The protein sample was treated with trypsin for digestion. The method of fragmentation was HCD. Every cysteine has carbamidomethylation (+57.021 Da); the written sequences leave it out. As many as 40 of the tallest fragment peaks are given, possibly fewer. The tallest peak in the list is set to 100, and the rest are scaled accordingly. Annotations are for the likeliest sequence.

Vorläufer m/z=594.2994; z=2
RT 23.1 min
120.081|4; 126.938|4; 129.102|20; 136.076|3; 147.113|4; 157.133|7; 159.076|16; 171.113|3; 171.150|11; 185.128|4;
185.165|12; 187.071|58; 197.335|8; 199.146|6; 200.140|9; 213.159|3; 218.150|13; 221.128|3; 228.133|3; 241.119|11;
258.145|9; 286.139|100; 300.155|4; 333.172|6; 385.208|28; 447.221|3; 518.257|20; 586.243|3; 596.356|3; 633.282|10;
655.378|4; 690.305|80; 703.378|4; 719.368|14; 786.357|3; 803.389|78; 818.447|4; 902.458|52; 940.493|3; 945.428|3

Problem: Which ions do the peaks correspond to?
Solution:
y_1	147.113
y_2	218.150
y_4	447.221
y_5	518.257
y_6	633.282
y_7	690.305
y_8	803.389
y_9	902.458
b_2	187.071
b_3	286.139
b_4	385.208
y_1-18	129.102
y_2-18	200.140
y_8-17	786.357
a_2	159.076
a_3	258.145
internal-AV	171.113
internal-VV-28	171.150
internal-VI-28	185.165
internal-VV	199.146
internal-VI	213.159

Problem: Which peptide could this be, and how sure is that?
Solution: {"DAVVIGDANDAK": "99%"}

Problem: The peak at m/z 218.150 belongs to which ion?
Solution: The ion y_2 accounts for m/z 218.150: the last 2 residues (AK), charge 1+.

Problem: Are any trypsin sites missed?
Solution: None present.

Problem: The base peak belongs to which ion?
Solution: At m/z 286.139 the ion is b_3, which denotes the first 3 residues (DAV), charge 1+.

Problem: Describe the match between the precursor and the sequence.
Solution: The calculated m/z equals 594.2988; accordingly, the error equals +1.1 ppm.